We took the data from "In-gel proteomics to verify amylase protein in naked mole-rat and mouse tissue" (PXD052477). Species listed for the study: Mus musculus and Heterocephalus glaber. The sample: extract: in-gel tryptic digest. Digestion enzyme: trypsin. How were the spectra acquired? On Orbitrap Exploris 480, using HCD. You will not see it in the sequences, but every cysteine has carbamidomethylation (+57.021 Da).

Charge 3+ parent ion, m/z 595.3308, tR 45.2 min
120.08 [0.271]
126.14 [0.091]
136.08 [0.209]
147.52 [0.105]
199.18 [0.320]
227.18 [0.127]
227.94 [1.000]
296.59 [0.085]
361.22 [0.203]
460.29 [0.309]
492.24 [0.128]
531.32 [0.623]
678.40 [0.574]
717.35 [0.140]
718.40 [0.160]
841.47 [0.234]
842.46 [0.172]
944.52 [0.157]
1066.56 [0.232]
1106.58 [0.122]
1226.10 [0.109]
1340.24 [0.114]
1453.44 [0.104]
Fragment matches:
m/z 120.08: immonium F
m/z 136.08: immonium Y
m/z 199.18: a2+
m/z 227.18: b2+
m/z 361.22: y3+
m/z 460.29: y4+
m/z 531.32: y5+
m/z 678.40: y6+
m/z 718.40: b6+
m/z 841.47: y7+
m/z 1066.56: y9+
m/z 1106.58: b9+
Best hit: IITKDFPQYFAVVSR - 0.99
Modified residues: none; Chemical formula: C85H130N20O22; Calculated mass: 1782.9669 Da; Error: +2.1 ppm; Share of listed intensity explained: 61%; Backbone bonds with an ion: 7 of 14; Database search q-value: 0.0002; Neutral mass: 1782.971 Da